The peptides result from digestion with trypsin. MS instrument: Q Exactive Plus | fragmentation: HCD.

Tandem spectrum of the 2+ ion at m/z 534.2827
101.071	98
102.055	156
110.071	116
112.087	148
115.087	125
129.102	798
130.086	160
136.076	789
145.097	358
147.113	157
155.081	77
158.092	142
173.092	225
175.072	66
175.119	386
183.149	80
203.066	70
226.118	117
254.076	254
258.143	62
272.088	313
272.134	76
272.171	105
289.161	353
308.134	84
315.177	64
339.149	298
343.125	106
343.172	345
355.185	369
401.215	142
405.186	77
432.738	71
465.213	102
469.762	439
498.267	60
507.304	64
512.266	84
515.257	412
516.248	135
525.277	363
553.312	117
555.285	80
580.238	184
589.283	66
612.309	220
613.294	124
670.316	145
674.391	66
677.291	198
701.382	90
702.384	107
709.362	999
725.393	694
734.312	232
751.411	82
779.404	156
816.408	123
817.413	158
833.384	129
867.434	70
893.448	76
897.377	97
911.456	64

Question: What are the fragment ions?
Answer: 175.119 -> y_1, 289.161 -> y_3, 515.257 -> y_5, 725.393 -> y_7, 469.762 -> y_9^2, 343.172 -> b_3, 553.312 -> b_5, 779.404 -> b_7, 893.448 -> b_9, 158.092 -> y_1-NH3, 272.134 -> y_3-NH3, 432.738 -> y_8-NH3^2, 102.055 -> a_1, 315.177 -> a_3, 751.411 -> a_7, 525.277 -> parent-H2O^2, 112.087 -> R-NH3 immonium

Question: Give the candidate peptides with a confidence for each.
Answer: EGRPLPEGGR
Conf.: 0.99
Apparently also in the isolation window: DSSAPGGPPER (2+, m/z 535.25): 203.066 -> b_2, 401.215 -> y_3, 498.267 -> y_4, 555.285 -> y_5, 612.309 -> y_6, 709.362 -> y_7, 867.434 -> y_9